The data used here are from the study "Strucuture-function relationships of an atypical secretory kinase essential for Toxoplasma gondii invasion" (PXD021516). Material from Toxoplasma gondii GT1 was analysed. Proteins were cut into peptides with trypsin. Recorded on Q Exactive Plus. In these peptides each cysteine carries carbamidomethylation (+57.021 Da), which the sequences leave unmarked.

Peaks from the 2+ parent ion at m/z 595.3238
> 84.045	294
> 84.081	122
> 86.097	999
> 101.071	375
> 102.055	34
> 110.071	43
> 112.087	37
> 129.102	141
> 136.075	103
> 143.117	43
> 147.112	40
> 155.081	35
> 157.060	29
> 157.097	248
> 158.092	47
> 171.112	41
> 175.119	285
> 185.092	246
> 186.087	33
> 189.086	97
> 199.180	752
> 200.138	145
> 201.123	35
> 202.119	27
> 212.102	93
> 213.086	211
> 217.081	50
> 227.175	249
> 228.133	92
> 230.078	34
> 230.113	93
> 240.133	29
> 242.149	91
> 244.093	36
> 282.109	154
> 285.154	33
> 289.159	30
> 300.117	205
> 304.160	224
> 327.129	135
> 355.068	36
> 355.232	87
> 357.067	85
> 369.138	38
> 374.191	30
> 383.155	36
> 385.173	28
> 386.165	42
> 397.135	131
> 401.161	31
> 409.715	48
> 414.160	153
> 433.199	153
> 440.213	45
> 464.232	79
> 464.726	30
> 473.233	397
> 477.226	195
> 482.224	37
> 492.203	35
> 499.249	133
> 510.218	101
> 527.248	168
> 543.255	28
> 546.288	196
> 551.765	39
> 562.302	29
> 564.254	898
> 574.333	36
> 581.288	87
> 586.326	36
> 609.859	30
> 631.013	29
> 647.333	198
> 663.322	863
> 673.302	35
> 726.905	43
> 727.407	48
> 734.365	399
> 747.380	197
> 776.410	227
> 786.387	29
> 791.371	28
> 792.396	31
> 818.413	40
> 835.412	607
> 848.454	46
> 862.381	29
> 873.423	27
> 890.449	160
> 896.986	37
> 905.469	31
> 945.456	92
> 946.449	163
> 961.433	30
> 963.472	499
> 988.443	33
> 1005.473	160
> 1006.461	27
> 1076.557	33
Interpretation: LLQTSTLEER, probability 99%
PTMs: none
Elemental formula: C50H88N14O19
Calculated mass: 1188.6350 Da
Error: -1.7 ppm
Explained intensity: 45%
Cleavages seen: 9 of 9
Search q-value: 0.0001
Source protein: glutamate-5-semialdehyde dehydrogenase (TGGT1_270550, A0A125YZ40)
Organism: Toxoplasma gondii
Observed mass: 1188.633 Da
Matched peaks: imm(E-H2O) at 84.045; imm(L/I) at 86.097; imm(Q) at 101.071; imm(E) at 102.055; imm(R-NH3) at 112.087; y1-NH3 at 158.092; y1 at 175.119; a2 at 199.180; b2 at 227.175; y2 at 304.160; b3 at 355.232; y3 at 433.199; y8-H2O^2 at 473.233; y4 at 546.288; y5 at 647.333; y6 at 734.365; y7 at 835.412; y8-H2O at 945.456; y8-NH3 at 946.449; y8 at 963.472; y9 at 1076.557